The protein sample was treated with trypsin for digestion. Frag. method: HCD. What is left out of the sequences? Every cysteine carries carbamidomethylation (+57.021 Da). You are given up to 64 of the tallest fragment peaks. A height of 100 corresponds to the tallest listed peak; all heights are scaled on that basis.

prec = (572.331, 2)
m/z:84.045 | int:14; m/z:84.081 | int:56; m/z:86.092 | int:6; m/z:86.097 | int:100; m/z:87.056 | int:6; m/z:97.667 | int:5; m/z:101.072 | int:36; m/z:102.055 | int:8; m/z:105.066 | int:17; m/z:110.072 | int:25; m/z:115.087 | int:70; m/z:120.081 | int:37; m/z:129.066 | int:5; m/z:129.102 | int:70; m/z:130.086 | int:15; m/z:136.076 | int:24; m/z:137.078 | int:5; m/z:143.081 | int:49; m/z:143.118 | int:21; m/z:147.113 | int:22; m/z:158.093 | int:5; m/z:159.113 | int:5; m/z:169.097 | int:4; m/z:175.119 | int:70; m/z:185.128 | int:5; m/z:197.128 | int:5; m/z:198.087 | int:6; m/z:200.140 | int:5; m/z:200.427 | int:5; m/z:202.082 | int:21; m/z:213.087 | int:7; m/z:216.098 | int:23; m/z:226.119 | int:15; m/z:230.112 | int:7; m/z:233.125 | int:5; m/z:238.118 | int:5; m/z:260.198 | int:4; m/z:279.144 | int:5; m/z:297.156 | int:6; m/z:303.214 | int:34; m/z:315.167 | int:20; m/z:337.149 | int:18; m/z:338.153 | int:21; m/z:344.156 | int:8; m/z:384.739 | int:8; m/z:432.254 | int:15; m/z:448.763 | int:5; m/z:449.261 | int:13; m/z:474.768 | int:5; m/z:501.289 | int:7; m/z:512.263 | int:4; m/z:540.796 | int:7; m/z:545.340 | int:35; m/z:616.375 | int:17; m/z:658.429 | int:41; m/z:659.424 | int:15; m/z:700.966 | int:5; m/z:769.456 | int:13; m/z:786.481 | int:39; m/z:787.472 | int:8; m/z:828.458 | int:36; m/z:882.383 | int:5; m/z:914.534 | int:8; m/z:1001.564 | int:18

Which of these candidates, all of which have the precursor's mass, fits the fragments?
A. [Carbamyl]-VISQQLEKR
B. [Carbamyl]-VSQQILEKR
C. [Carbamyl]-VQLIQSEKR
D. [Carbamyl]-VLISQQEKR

Candidate B.

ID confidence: very high, 99%
Peak identities: 84.05 (immonium E-H2O), 84.08 (immonium K-NH3), 86.10 (immonium L/I), 101.07 (immonium Q), 102.06 (immonium E), 115.09 (a(1)), 143.08 (b(1)), 158.09 (y(1)-NH3), 175.12 (y(1)), 198.09 (SQ-H2O internal), 216.10 (SQ internal), 230.11 (b(2)), 303.21 (y(2)), 344.16 (SQQ internal), 384.74 (y(6)-H2O(2+)), 432.25 (y(3)), 448.76 (y(7)-H2O(2+)), 449.26 (y(7)-NH3(2+)), 501.29 (y(8)(2+)), 545.34 (y(4)), 658.43 (y(5)), 769.46 (y(6)-NH3), 786.48 (y(6)), 914.53 (y(7)), 1001.56 (y(8))